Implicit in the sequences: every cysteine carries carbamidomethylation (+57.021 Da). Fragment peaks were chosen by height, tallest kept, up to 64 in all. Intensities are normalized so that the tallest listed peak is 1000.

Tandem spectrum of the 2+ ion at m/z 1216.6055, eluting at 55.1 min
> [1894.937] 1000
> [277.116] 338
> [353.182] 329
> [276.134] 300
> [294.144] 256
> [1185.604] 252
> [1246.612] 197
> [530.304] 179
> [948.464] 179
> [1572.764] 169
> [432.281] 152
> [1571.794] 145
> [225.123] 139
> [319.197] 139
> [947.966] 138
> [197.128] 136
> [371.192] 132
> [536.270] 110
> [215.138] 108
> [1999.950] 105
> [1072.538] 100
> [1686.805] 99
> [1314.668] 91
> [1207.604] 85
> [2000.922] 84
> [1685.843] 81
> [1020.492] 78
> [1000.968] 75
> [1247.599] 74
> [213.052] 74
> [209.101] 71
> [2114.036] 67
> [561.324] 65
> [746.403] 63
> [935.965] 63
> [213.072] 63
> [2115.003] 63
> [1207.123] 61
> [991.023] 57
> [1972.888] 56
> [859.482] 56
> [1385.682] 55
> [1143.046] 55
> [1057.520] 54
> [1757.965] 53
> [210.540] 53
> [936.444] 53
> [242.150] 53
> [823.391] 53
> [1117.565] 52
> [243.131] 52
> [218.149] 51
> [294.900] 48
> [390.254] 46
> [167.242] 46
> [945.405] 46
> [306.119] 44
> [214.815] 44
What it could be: no peptide assigned
Observed mass: 2431.196 Da

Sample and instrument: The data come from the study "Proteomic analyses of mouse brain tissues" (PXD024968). The origin of the sample is Mus musculus. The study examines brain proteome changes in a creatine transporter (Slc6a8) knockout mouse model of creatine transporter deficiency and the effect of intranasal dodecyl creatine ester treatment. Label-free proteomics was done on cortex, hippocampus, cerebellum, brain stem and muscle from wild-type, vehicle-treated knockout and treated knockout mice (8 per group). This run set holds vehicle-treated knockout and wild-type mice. The protease here was trypsin. Spectra from Q Exactive HF, fragmentation method HCD.